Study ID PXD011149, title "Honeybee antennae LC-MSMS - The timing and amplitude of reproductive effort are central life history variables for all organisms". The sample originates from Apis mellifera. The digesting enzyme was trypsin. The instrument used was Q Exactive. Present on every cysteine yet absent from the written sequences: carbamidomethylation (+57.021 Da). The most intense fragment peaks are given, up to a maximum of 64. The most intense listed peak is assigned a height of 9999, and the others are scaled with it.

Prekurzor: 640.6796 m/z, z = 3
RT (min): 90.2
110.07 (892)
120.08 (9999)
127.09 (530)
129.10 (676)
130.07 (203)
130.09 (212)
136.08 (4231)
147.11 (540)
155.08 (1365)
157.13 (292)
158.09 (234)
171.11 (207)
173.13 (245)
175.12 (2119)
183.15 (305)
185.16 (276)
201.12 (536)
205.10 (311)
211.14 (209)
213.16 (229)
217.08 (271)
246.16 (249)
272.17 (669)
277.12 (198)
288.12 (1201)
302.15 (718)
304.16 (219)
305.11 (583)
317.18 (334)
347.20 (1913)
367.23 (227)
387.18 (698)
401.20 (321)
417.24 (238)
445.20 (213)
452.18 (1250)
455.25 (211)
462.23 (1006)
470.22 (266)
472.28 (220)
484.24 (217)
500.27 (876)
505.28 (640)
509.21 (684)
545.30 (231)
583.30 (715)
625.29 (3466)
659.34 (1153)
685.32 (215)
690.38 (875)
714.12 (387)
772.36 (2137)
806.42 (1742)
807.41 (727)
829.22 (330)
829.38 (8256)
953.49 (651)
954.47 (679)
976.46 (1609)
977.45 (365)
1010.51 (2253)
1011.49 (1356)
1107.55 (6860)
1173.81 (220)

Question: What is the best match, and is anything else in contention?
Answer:
1. ISEAVITVPGFFNQIER	firm

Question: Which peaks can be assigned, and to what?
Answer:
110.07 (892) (none)
120.08 (9999) (imm. F)
127.09 (530) (none)
129.10 (676) (none)
130.07 (203) (none)
130.09 (212) (none)
136.08 (4231) (none)
147.11 (540) (none)
155.08 (1365) (none)
157.13 (292) (none)
158.09 (234) (y1-NH3)
171.11 (207) (none)
173.13 (245) (a2)
175.12 (2119) (y1)
183.15 (305) (none)
185.16 (276) (none)
201.12 (536) (b2)
205.10 (311) (none)
211.14 (209) (none)
213.16 (229) (none)
217.08 (271) (none)
246.16 (249) (none)
272.17 (669) (none)
277.12 (198) (none)
288.12 (1201) (internal SEA)
302.15 (718) (internal PGF)
304.16 (219) (y2)
305.11 (583) (none)
317.18 (334) (none)
347.20 (1913) (none)
367.23 (227) (none)
387.18 (698) (internal SEAV)
401.20 (321) (b4)
417.24 (238) (y3)
445.20 (213) (none)
452.18 (1250) (none)
455.25 (211) (none)
462.23 (1006) (none)
470.22 (266) (none)
472.28 (220) (none)
484.24 (217) (none)
500.27 (876) (b5)
505.28 (640) (none)
509.21 (684) (none)
545.30 (231) (y4)
583.30 (715) (none)
625.29 (3466) (none)
659.34 (1153) (y5)
685.32 (215) (none)
690.38 (875) (none)
714.12 (387) (none)
772.36 (2137) (none)
806.42 (1742) (y6)
807.41 (727) (none)
829.22 (330) (none)
829.38 (8256) (none)
953.49 (651) (y7)
954.47 (679) (none)
976.46 (1609) (none)
977.45 (365) (none)
1010.51 (2253) (y8)
1011.49 (1356) (none)
1107.55 (6860) (y9)
1173.81 (220) (none)

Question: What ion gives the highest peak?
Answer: The signal at m/z 120.08 is annotated imm. F: the immonium ion of phenylalanine.

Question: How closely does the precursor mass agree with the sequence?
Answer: The calculated m/z comes out at 640.6790, for an error of +0.9 ppm.

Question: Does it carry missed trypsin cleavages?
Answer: None were missed.